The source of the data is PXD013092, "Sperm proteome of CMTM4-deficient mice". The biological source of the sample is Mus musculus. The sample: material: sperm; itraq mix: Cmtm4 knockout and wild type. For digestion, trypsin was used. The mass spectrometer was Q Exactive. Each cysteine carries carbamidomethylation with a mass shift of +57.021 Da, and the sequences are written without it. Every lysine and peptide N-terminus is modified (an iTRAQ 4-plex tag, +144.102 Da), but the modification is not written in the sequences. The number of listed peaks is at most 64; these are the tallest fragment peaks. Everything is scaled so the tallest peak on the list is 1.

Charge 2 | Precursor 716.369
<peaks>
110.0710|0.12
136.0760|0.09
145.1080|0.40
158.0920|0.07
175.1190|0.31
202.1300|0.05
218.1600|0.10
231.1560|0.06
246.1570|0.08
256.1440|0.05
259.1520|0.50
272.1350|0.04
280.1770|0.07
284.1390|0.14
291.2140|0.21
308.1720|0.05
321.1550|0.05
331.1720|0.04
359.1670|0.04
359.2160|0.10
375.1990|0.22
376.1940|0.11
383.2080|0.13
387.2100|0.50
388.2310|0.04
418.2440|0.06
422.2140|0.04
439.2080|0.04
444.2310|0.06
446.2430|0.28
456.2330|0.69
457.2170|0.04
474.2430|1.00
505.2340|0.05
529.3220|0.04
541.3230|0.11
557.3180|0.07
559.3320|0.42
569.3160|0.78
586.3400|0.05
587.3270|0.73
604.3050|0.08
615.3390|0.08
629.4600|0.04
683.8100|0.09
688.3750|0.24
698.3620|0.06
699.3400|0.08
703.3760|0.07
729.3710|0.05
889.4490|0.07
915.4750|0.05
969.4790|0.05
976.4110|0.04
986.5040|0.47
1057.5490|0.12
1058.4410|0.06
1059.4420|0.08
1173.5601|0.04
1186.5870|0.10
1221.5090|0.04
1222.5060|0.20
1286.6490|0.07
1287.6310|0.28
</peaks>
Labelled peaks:
| m/z | ion |
|---|---|
| 175.1190 | y1 |
| 376.1940 | y3 |
| 505.2340 | y4 |
| 604.3050 | y5 |
| 703.3760 | y6 |
| 889.4490 | y7 |
| 986.5040 | y8 |
| 1057.5490 | y9 |
| 1186.5870 | y10 |
| 246.1570 | b1 |
| 375.1990 | b2 |
| 446.2430 | b3 |
| 729.3710 | b5 |
| 158.0920 | y1-NH3 |
| 272.1350 | y2-NH3 |
| 359.1670 | y3-NH3 |
| 969.4790 | y8-NH3 |
| 218.1600 | a1 |
| 418.2440 | a3 |
| 383.2080 | internal PWV |
| 145.1080 | tag ion |
Best candidate: TEAPWVVESNR 99%
Mods: only the fixed ones | Molecular formula: C60[13C]3H98N17[15N]O20 | Calculated monoisotopic mass: 1430.7276 Da | Cleavages seen: 9 of 10 | From protein: ATP-binding cassette sub-family C member 3 (Abcc3, B2RX12) | Residues: 1264-1274 | Taxon: Mus musculus